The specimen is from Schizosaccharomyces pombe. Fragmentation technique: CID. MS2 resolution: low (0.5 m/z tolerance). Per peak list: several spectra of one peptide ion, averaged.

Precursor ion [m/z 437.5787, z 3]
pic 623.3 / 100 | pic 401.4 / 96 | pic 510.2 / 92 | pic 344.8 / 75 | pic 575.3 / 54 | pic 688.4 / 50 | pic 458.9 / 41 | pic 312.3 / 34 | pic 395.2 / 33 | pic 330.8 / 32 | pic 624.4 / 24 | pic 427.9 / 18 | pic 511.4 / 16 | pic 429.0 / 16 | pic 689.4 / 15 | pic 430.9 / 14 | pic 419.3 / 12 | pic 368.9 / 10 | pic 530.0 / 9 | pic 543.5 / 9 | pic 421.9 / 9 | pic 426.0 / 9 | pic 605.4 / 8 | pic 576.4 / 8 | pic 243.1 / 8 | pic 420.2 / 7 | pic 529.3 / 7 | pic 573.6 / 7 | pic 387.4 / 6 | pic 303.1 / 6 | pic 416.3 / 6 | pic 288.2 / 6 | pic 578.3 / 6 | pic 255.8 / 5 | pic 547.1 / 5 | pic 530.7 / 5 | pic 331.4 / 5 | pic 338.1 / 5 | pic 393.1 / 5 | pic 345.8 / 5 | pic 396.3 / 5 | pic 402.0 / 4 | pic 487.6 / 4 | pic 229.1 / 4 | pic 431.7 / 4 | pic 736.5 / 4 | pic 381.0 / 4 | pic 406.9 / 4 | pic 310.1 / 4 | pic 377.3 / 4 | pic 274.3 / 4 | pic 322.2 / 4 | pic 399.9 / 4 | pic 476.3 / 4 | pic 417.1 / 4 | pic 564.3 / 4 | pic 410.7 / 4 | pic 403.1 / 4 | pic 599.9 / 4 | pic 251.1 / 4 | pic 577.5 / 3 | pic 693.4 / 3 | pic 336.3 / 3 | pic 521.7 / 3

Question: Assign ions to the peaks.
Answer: 338.1: y2 +YR | 395.2: y3 +G | 510.2: y4 +D | 623.3: y5 +I | 312.3: y5^2 | 368.9: y6^2 +I | 251.1: b2 +IH | 476.3: b4 +PQ | 575.3: b5 +V | 288.2: b5^2 | 688.4: b6 +I | 344.8: b6^2 | 401.4: b7^2 +I | 458.9: b8^2 +D | 396.3: y3 isotope | 511.4: y4 isotope | 576.4: b5 isotope | 624.4: y5 isotope | 689.4: b6 isotope

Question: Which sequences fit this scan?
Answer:
- IHPQVIIDGYR: 0.99

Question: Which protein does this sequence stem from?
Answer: Probable T-complex protein 1 subunit beta (cct2, Q10147), residues 117 to 127.